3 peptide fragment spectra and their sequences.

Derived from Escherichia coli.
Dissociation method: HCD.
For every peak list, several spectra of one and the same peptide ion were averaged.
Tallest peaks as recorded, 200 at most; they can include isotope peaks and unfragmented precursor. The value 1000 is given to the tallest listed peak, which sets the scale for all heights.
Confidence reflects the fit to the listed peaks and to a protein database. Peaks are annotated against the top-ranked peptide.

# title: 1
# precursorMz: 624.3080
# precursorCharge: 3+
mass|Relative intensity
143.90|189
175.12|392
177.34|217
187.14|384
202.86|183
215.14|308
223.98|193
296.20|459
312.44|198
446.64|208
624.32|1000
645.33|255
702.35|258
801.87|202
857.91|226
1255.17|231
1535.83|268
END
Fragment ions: y1 = 175.12, y4 = 645.33, y5 = 702.35, b2 = 215.14, b3-18 = 296.20, a2 = 187.14
Possible peptides:
1. ITVLHTN(deam)DHHGHFWR [0.90]
Protein match: Protein UshA (ushA, P07024); Order taken from the database: I1-T2, V3-H10, H12-W14

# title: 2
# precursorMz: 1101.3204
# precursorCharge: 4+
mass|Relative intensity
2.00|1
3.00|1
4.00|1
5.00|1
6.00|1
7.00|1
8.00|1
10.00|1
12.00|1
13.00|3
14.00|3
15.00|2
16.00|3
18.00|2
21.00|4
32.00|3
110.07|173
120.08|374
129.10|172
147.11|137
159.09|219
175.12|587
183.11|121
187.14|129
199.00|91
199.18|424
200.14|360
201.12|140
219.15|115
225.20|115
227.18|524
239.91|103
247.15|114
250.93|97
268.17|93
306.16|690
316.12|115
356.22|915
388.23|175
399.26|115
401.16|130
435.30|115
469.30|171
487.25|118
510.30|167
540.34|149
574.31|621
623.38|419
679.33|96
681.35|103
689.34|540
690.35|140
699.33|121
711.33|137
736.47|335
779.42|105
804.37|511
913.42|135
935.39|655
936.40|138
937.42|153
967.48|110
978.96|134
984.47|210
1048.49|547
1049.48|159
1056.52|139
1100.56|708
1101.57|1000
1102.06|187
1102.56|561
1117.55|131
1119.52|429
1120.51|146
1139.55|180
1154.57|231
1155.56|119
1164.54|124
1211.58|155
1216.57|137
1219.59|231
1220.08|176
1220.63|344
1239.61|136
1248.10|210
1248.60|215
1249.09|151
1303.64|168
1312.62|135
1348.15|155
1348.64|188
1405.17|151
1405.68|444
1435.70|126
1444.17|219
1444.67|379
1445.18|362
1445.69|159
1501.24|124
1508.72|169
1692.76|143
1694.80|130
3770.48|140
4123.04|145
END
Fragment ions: y1 = 175.12, y3 = 388.23, y4 = 574.31, y5 = 689.34, y6 = 804.37, y7 = 935.39, y8 = 1048.49, y9 = 1119.52, y16^2 = 978.96, y21^2 = 1219.59, y22^2 = 1248.10, y23^2 = 1312.62, y24^2 = 1348.15, b2 = 227.18, b3 = 356.22, b4 = 469.30, b5 = 540.34, b6-18 = 623.38, b7-18 = 736.47, a2 = 199.18, VT-18 internal = 183.11, VT internal = 201.12, IATL internal = 399.26, immonium H = 110.07, immonium W = 159.09, y5 isotope = 690.35, y7 isotope = 936.40, y7 2nd isotope = 937.42, y8 isotope = 1049.48, y9 isotope = 1120.51, y21^2 isotope = 1220.08, y22^2 isotope = 1248.60, y22^2 2nd isotope = 1249.09, y24^2 isotope = 1348.64
Possible peptides:
1. IIEIATLVTDANLNILAEGPTIAVHQSDEQLALMDDWNVR [0.90]
Protein match: Oligoribonuclease (orn, P0A784); Order taken from the database: T6-L16, P20-V24, H25-L31, N38-V39

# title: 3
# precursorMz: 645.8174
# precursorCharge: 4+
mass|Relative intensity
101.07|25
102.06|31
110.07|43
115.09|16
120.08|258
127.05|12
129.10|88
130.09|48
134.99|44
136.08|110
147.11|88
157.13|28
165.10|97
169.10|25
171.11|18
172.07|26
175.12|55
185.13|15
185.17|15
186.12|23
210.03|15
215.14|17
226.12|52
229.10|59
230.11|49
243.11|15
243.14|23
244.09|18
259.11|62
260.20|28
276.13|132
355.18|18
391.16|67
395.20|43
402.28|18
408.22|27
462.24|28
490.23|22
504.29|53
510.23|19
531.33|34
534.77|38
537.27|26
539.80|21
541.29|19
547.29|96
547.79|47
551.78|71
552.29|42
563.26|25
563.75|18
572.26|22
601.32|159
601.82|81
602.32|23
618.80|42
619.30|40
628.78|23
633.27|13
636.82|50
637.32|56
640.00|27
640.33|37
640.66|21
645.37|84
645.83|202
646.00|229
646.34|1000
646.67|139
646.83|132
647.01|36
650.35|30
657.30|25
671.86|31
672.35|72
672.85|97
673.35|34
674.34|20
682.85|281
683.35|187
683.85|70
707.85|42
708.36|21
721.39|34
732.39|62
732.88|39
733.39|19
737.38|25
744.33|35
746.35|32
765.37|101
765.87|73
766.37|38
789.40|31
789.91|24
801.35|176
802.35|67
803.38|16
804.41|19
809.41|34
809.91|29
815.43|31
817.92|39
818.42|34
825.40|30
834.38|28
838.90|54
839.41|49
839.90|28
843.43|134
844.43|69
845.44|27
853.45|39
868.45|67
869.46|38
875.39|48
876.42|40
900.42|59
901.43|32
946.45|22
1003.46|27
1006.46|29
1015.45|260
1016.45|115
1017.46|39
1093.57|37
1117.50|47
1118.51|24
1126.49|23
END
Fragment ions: y1 = 147.11, y3 = 402.28, y4 = 531.33, y9^2 = 551.78, y10^2 = 601.32, y11^2 = 682.85, y12^2 = 732.39, y13^2 = 789.40, y14^2 = 817.92, y15^2 = 853.45, b6 = 746.35, b7 = 875.39, b8 = 946.45, b9 = 1003.46, b10 = 1117.50, y1-18 = 129.10, y1-17 = 130.09, y11-17^2 = 674.34, y14-17^2 = 809.41, AGN internal = 243.11, PAW internal = 355.18, PAWYD internal = 633.27, immonium E = 102.06, immonium Y = 136.08, y9^2 isotope = 552.29, y10^2 isotope = 601.82, y10^2 2nd isotope = 602.32, y11^2 isotope = 683.35, y11^2 2nd isotope = 683.85, y12^2 isotope = 732.88, y12^2 2nd isotope = 733.39, y13^2 isotope = 789.91, y14-17^2 isotope = 809.91, y14^2 isotope = 818.42, b10 isotope = 1118.51
Possible peptides:
1. IPAWYDEAGNVYVGRNEDEVRK [0.99]
Protein match: Valine--tRNA ligase (valS, P07118); Order taken from the database: I1-D6, G14-D18, V20-R21